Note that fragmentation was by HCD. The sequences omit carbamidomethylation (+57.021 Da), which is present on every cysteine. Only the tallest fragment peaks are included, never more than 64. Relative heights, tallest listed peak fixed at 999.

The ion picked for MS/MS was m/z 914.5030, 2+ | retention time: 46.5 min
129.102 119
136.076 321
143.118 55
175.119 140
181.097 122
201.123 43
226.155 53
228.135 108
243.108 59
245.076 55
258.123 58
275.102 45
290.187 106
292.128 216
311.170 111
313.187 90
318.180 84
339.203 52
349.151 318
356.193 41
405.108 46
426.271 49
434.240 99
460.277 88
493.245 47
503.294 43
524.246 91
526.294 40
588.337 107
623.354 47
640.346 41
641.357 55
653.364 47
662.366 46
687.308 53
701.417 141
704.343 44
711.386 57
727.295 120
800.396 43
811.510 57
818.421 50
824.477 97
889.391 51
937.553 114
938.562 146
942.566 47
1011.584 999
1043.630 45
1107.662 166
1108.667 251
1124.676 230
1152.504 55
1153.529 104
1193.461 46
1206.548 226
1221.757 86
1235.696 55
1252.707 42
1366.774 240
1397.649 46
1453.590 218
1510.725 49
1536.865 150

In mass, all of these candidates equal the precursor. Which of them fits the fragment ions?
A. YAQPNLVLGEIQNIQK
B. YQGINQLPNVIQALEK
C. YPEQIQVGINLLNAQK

Select B (YQGINQLPNVIQALEK).

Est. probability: 0.99
What each peak is: 460.277 y4, 588.337 y5, 701.417 y6, 1011.584 y9, 1124.676 y10, 1252.707 y11, 1366.774 y12, 1536.865 y14, 292.128 b2, 349.151 b3, 704.343 b6, 129.102 y1-H2O, 1107.662 y10-NH3, 1235.696 y11-NH3, 275.102 b2-NH3, 687.308 b6-NH3, 800.396 b7-NH3, 228.135 int(IN), 243.108 int(NQ), 311.170 int(PNV), 313.187 int(IQA), 339.203 int(QLP), 356.193 int(INQ), 426.271 int(IQAL), 623.354 int(PNVIQA), 136.076 imm. Y